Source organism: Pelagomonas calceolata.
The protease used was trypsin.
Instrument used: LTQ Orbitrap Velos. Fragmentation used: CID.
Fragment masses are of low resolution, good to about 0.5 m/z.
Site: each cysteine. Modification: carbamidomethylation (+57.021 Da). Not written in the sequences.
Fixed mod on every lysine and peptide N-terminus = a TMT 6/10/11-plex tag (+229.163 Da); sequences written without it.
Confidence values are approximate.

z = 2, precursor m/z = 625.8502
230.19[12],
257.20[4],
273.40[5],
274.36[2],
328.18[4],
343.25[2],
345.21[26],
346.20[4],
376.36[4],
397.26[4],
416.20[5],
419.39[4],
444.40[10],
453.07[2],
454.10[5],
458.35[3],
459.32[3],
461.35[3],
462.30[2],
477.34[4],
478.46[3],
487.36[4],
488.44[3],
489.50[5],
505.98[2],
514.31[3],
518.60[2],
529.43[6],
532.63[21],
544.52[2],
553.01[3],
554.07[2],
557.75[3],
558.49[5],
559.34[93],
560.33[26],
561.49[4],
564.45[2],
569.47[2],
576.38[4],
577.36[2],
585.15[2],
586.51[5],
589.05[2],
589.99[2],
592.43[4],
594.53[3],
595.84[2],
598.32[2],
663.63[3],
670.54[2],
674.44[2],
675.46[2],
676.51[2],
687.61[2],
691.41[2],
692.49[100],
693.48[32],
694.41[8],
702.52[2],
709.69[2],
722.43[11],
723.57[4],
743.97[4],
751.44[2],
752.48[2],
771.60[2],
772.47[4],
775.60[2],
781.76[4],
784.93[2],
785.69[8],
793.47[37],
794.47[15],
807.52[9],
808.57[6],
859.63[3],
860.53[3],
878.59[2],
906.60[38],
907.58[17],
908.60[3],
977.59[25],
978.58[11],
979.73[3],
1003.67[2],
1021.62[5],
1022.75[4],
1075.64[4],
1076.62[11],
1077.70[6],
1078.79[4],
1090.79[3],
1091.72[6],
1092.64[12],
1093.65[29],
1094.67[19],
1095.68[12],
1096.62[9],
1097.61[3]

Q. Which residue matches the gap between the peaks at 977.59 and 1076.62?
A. The gap equals 99.03 and corresponds to valine (V), which has a residue mass of 99.07.

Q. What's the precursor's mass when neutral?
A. 1249.686 Da. Working: subtract the proton mass 1.00728 from the m/z, then multiply by 2.

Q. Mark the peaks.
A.
458.35 y4
529.43 y5 +A
692.49 y6 +Y
807.52 y7 +D
906.60 y8 +V
444.40 b2 +DV
559.34 b3 +D
722.43 b4 +Y
793.47 b5 +A
977.59 b7 +LA
1076.62 b8 +V
257.20 y2-NH3
878.59 a6
345.21 y3 or b1
560.33 b3 iso1
693.48 y6 iso1
723.57 b4 iso1
794.47 b5 iso1
907.58 y8 iso1
978.58 b7 iso1
1077.70 b8 iso1

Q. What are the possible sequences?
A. DVDYALAVR
Estimated confidence: 99%
Competing matches: -

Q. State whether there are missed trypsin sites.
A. Missed cleavages: none.

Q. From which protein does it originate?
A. Uncharacterized protein (PECAL_1P27560, A0A8J2SCX6), residues 175 to 183.

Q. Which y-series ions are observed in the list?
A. y4, y5, y6, y7 and y8.